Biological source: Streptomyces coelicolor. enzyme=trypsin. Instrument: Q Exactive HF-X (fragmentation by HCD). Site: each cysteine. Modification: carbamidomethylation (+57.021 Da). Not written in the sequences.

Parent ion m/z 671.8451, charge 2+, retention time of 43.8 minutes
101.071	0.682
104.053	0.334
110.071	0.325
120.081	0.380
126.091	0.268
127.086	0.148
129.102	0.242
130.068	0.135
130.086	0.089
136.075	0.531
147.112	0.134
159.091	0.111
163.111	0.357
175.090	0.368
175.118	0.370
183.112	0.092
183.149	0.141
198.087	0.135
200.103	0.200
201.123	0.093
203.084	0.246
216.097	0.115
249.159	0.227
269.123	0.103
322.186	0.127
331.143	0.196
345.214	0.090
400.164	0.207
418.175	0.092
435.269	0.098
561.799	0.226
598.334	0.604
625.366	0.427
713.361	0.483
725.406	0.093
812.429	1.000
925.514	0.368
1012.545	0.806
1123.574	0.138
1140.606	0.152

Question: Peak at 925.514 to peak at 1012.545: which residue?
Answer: gap=87.031; residue=serine (S); residue mass=87.032

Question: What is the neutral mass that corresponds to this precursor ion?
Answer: Applying (m/z − 1.00728) × 2 yields 1341.676 Da.

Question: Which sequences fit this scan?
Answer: MAQSIVDYIFR
Chance of being right: 99%
Other candidates: none found

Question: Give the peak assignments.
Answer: y1 +R at 175.118 | y2 +F at 322.186 | y3 +I at 435.269 | y4 +Y at 598.334 | y5 +D at 713.361 | y6 +V at 812.429 | y7 +I at 925.514 | y8 +S at 1012.545 | y9 +Q at 1140.606 | b2 +MA at 203.084 | b3 +Q at 331.143 | b4 +S at 418.175 | y9-NH3 at 1123.574 | y9-H2O++ at 561.799 | b4-H2O at 400.164 | a2 at 175.090 | int(SI-H2O) at 183.112 | int(QS-H2O) at 198.087 | int(AQ) at 200.103 | int(SI) at 201.123 | int(QS) at 216.097 | imm(Q) at 101.071 | imm(M) at 104.053 | imm(F) at 120.081 | imm(Y) at 136.075

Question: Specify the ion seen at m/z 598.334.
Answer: m/z 598.334 is assigned as y4, that is, the last 4 residues (YIFR), charge 1+.

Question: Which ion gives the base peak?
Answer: The ion y6 gives the peak at m/z 812.429; it corresponds to the last 6 residues (VDYIFR), charge 1+.